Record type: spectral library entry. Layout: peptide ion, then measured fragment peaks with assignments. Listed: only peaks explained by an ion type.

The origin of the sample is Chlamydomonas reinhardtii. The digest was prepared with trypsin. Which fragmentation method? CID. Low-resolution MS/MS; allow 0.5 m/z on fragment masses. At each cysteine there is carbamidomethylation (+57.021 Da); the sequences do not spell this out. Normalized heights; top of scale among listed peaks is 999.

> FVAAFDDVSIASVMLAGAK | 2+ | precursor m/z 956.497
590.48	195	y6
689.55	134	y7
776.58	460	y8
777.61	195	y8 isotope
847.67	803	y9
848.61	346	y9 isotope
865.54	226	b8
866.51	126	b8 isotope
934.45	151	b9-H2O
1047.71	999	y11
1048.68	568	y11 isotope
1065.65	142	b10
1118.74	108	b11-H2O
1136.70	114	b11
1146.70	217	y12
1147.72	151	y12 isotope
1261.77	168	y13
1262.74	151	y13 isotope
1376.78	363	y14
1377.75	261	y14 isotope
1523.82	233	y15
1524.83	202	y15 isotope
Probability correct: 0.99

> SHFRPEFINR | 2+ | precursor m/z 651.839
372.14	109	b3
528.32	76	b4
549.38	122	y4
607.33	45	b5-H2O
642.44	999	prec-H2O^2
754.34	110	b6
775.38	186	y6
776.34	59	y6 isotope
914.41	48	y7-NH3
1014.56	47	b8
1061.56	104	y8-NH3
1062.54	50	y8-NH3 isotope
1128.58	83	b9
1129.54	63	b9 isotope
Probability correct: 0.99

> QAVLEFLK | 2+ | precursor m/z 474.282
395.35	38	b4-NH3
407.42	68	y3
408.40	17	y3 isotope
465.43	999	prec-H2O^2
524.28	26	b5-NH3
536.29	91	y4
537.30	28	y4 isotope
649.37	59	y5
650.34	24	y5 isotope
748.38	23	y6
784.41	24	b7-NH3
785.42	12	b7-NH3 isotope
Probability correct: 0.99

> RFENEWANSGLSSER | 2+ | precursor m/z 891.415
433.29	71	b3
648.29	114	y6 or a5
659.27	62	b5-NH3
676.26	160	b5
677.22	52	b5 isotope
832.50	53	y8-NH3
849.37	62	y8
862.21	104	b6
863.36	68	b6 isotope
882.82	999	prec-H2O^2
920.52	63	y9
933.43	78	b7
1047.47	83	b8
1048.51	59	b8 isotope
1106.53	283	y10
1107.51	196	y10 isotope
1134.55	51	b9
1191.60	62	b10
1304.62	94	b11
1305.69	64	b11 isotope
1349.65	177	y12
1350.63	110	y12 isotope
1391.63	54	b12
1590.75	63	b14-NH3
1591.79	57	b14-NH3 isotope
1607.75	179	b14
1625.70	105	y14
1626.71	95	y14 isotope
Probability correct: 0.99